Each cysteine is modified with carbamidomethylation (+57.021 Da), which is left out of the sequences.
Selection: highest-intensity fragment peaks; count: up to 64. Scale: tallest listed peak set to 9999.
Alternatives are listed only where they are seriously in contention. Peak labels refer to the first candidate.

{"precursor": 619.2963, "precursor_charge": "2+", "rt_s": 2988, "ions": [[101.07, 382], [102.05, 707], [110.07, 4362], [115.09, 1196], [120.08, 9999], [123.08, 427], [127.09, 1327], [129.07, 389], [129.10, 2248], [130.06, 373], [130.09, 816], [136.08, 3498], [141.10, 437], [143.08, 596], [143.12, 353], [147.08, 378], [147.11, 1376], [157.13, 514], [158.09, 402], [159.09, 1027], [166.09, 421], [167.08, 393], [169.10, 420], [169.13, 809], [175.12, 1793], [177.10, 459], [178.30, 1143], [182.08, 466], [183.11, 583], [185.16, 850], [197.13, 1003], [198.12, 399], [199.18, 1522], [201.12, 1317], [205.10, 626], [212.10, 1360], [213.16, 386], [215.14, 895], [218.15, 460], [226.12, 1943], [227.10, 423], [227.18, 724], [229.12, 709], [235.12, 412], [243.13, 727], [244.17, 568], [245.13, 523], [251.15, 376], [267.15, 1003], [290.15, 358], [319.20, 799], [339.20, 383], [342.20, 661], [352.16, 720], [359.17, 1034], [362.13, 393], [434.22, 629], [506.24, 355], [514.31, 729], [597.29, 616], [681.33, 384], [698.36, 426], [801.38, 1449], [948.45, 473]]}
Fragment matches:
147.11: y1 +K
218.15: y2 +A
319.20: y3 +T
434.22: y4 +D
597.29: y5 +Y
801.38: y7 +GF
948.45: y8 +F
143.08: b2 +AA
290.15: b3 +F
129.10: y1-H2O
130.09: y1-NH3
201.12: y2-NH3
115.09: a2
352.16: int(FFG)
120.08: F immonium
136.08: Y immonium
Proposed sequence: AAFFGFYDTAK (confidence 99%)
Modified residues: none
Chemical formula: C61H80N12O16
Error: -2.8 ppm
Matched intensity: 42%
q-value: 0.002
Observed mass: 1236.578 Da
Residues the ladder does not order: G5-F6

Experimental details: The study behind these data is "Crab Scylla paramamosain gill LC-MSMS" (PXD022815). The sample comes from Scylla paramamosain. Peptides were produced with trypsin as the protease. Peptides were fragmented with HCD and the spectra were recorded on Orbitrap Fusion Lumos.